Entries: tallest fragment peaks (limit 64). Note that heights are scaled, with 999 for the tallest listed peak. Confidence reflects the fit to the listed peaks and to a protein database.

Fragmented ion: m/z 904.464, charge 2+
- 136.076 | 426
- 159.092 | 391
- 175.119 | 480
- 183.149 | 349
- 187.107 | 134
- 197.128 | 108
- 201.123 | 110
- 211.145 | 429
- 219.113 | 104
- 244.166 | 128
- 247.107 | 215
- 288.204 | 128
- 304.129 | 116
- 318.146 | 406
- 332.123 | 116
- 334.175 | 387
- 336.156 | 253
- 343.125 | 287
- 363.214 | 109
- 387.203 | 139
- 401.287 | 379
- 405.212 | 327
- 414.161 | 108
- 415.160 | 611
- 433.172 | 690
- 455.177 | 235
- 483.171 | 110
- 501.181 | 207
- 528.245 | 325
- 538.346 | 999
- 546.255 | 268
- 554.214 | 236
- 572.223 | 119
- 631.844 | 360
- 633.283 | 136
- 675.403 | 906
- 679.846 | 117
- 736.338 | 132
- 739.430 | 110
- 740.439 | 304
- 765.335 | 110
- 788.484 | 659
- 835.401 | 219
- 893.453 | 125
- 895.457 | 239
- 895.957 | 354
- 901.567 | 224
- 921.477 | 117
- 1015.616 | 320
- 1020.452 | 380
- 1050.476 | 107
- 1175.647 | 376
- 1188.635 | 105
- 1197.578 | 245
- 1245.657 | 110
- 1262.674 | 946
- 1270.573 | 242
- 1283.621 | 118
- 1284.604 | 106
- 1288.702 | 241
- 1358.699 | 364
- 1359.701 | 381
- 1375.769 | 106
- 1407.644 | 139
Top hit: [-17.0265]-QGYTLSC[+57.0215]NLLHHLLR (secure, 99%)
Molecular formula: C80H126N24O22S; Share of listed intensity explained: 57%; Bond coverage: 12 of 14; Measured neutral mass: 1806.913 Da; Order not shown by the fragments: Q1-Y3
Explained peaks: 175.119 [y1]; 288.204 [y2]; 401.287 [y3]; 538.346 [y4]; 675.403 [y5]; 788.484 [y6]; 901.567 [y7]; 1015.616 [y8]; 1175.647 [y9]; 1262.674 [y10]; 631.844 [y10^2+]; 1375.769 [y11]; 332.123 [b3]; 433.172 [b4]; 546.255 [b5]; 633.283 [b6]; 1020.452 [b9]; 1270.573 [b11]; 1407.644 [b12]; 1245.657 [y10-NH3]; 415.160 [b4-H2O]; 528.245 [b5-H2O]; 304.129 [a3]; 895.457 [prec-H2O^2+]; 895.957 [prec-NH3^2+]; 201.123 [int. LS]; 136.076 [imm Y]

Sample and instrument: The sample material stems from Homo sapiens. The sample: run type: fraction series; strain: Hep3B; material: cells; health: hepatocellular carcinoma; method: Q Exactive, data-dependent LC-MS/MS; fraction: fraction 20. Peptides were fragmented with HCD.